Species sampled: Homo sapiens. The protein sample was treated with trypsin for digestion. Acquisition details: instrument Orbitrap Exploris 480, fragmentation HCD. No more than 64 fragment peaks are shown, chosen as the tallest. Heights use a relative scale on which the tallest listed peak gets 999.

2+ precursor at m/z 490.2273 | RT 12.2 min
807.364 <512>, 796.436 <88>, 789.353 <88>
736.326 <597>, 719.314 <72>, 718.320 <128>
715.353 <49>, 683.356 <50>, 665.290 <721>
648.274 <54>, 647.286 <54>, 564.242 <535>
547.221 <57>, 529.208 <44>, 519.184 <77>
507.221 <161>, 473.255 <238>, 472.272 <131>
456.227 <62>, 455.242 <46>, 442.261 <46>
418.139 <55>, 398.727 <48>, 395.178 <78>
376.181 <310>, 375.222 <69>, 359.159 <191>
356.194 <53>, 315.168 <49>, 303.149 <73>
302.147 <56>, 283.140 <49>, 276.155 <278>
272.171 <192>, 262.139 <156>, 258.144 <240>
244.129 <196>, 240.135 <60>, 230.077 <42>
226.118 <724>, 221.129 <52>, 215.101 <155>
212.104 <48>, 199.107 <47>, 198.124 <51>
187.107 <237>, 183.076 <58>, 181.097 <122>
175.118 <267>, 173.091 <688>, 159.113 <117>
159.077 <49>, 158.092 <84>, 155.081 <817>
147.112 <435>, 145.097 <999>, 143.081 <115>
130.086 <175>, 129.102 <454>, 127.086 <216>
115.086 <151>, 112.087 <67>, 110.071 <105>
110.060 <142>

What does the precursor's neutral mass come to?
978.440 Da, found by subtracting 1.00728 from the m/z and multiplying the difference by 2.

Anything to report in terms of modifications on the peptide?
No, there is none to report.

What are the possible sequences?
{"ATAATGMNDK": "99%"}

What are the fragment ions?
145.097 -> a2 | 155.081 -> b2-H2O | 226.118 -> b3-H2O | 665.290 -> y6 | 173.091 -> b2 | 736.326 -> y7 | 564.242 -> y5 | 807.364 -> y8 | 129.102 -> y1-H2O | 147.112 -> y1 | 376.181 -> y3 | 244.129 -> b3 | 359.159 -> y3-NH3 | 130.086 -> y1-NH3 | 507.221 -> y4 | 262.139 -> y2 | 115.086 -> int AA-CO | 718.320 -> b8 | 143.081 -> int AA | 789.353 -> y8-H2O | 395.178 -> y8-H2O++ | 547.221 -> y5-NH3 | 418.139 -> int GMND | 315.168 -> b4 | 159.077 -> int TG | 230.077 -> int ND